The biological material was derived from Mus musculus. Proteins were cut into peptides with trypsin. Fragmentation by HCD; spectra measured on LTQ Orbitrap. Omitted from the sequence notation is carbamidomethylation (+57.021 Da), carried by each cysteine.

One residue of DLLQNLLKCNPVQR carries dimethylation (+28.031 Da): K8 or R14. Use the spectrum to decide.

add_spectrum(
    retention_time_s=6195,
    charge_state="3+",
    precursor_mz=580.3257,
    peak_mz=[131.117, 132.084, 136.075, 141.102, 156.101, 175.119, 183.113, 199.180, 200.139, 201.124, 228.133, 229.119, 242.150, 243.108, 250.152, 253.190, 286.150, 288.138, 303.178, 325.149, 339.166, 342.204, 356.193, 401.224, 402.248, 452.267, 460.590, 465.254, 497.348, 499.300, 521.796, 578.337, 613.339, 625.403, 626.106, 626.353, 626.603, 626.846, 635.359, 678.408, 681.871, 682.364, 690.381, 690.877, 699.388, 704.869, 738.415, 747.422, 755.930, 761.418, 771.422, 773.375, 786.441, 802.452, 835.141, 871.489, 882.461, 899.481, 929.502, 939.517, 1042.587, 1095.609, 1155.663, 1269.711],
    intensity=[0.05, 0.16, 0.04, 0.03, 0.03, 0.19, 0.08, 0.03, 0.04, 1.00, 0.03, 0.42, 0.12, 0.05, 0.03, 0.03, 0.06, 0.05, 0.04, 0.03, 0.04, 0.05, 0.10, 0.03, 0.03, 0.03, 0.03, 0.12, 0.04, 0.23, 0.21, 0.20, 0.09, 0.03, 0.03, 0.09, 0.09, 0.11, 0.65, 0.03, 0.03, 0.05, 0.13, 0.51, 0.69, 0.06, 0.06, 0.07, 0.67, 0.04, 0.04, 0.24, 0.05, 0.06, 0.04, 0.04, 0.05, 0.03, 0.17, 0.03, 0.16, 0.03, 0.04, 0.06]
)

Modification at K8 explains y1 at 175.119, y4 at 499.300 and y6 at 773.375; modification at R14 does not. It is on K8, making the peptide DLLQNLLK(me2)CNPVQR.

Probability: 0.90
Peak assignments: 201.124 a2, 699.388 y11(2+), 755.930 y12(2+), 635.359 y10(2+), 690.877 y11-NH3(2+), 229.119 b2, 773.375 y6, 499.300 y4, 521.796 y8(2+), 578.337 y9(2+), 175.119 y1, 929.502 y7, 1042.587 y8, 242.150 internal-LQ, 465.254 y7(2+), 626.846 y10-NH3(2+), 356.193 internal-LQN, 613.339 y5, 747.422 y12-NH3(2+), 286.150 y2-NH3, 1269.711 y10, 243.108 internal-QN, 342.204 b3, 200.139 internal-NL-CO, 1155.663 y9, 497.348 internal-NLLK(me2), 303.178 y2, 402.248 y3, 228.133 internal-NL, 250.152 y4(2+)